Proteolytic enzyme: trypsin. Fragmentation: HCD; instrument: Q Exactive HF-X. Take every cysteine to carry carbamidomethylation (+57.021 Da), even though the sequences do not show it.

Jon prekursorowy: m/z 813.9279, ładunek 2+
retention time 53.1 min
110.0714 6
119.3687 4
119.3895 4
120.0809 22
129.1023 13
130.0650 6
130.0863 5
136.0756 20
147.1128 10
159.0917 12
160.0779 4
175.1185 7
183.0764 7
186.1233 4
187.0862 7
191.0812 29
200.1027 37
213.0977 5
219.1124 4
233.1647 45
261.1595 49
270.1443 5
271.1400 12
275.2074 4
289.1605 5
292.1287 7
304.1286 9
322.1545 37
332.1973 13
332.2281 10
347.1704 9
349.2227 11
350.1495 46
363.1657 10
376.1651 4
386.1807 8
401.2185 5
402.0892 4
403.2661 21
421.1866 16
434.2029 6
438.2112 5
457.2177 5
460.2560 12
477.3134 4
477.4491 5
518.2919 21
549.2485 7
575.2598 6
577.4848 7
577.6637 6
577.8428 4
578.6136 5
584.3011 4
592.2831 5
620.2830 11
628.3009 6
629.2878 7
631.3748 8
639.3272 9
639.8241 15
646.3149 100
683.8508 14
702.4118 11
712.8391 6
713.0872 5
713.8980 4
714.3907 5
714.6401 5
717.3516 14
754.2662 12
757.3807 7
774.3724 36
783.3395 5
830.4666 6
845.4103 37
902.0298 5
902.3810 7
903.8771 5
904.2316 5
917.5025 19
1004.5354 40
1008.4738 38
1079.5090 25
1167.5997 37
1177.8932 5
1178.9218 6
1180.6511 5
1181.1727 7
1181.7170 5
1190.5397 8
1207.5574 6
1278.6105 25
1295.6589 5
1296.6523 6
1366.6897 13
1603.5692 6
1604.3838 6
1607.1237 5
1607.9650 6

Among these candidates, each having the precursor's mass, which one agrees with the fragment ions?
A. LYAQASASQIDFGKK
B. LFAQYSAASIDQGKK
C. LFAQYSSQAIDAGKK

Answer: C
Matched b and y ion counts: 4 for A, 14 for B and 19 for C.

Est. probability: 0.99
Identified fragments: y1 147.1128 | y2 275.2074 | y3 332.2281 | y4 403.2661 | y5 518.2919 | y6 631.3748 | y7 702.4118 | y8 830.4666 | y9 917.5025 | y10 1004.5354 | y11 1167.5997 | y11^2 584.3011 | y12 1295.6589 | y13 1366.6897 | y13^2 683.8508 | y14^2 757.3807 | b2 261.1595 | b3 332.1973 | b4 460.2560 | y1-18 129.1023 | y1-17 130.0863 | y12-18^2 639.3272 | y12-17^2 639.8241 | b11-17 1207.5574 | b12-17 1278.6105 | a2 233.1647 | int FAQ 347.1704 | int AQY 363.1657 | Imm-F 120.0809 | Imm-Y 136.0756 | y12+i 1296.6523
Apparently also in the isolation window: YWAQAYAGAPGGNSSK, 2+, precursor 814.38. Ions: b2 350.1495 | b3 421.1866 | b4 549.2485 | b5 620.2830 | y7 646.3149 | y8 717.3516 | y9 774.3724 | b6 783.3395 | y10 845.4103 | y11 1008.4738 | y12 1079.5090